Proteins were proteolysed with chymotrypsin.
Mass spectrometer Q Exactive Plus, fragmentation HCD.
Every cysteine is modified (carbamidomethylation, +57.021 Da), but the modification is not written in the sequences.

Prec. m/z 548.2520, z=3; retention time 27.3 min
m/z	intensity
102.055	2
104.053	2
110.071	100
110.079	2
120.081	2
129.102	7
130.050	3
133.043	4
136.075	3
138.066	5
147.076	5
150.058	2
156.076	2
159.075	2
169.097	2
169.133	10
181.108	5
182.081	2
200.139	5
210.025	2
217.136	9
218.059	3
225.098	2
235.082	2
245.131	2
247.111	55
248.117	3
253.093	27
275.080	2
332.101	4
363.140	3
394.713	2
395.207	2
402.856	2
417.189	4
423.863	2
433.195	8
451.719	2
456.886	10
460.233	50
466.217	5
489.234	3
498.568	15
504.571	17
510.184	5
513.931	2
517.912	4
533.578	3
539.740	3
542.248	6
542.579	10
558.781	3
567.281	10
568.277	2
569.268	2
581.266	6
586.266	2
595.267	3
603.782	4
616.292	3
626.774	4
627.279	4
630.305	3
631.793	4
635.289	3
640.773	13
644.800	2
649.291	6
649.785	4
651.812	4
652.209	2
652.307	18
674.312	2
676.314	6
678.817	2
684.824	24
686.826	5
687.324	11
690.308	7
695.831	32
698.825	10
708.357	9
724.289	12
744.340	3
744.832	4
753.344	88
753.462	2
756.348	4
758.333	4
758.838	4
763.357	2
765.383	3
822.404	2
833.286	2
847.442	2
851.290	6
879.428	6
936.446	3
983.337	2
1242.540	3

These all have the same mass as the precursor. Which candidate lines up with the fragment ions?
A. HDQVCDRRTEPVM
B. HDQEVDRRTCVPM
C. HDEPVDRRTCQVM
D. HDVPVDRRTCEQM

B.

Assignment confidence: 99%
Fragment assignments: Imm-H at 110.071, y12++ at 753.344, y2 at 247.111, y7++ at 460.233, y11++ at 695.831, b2 at 253.093, b10-NH3++ at 640.773, b6 at 724.289, y11-NH3++ at 687.324, parent-NH3+++ at 542.579, b11++ at 698.825, y9++ at 567.281, b11-NH3++ at 690.308, b10++ at 649.291, parent-H2O+++ at 542.248, y11-H2O++ at 686.826, y12-NH3++ at 744.832, Imm-C(cam) at 133.043, b3-H2O at 363.140, y12-H2O++ at 744.340, Imm-M at 104.053, b2-H2O at 235.082, y6 at 763.357, y1 at 150.058, Imm-E at 102.055, a2 at 225.098, b9++ at 569.268, y7-NH3++ at 451.719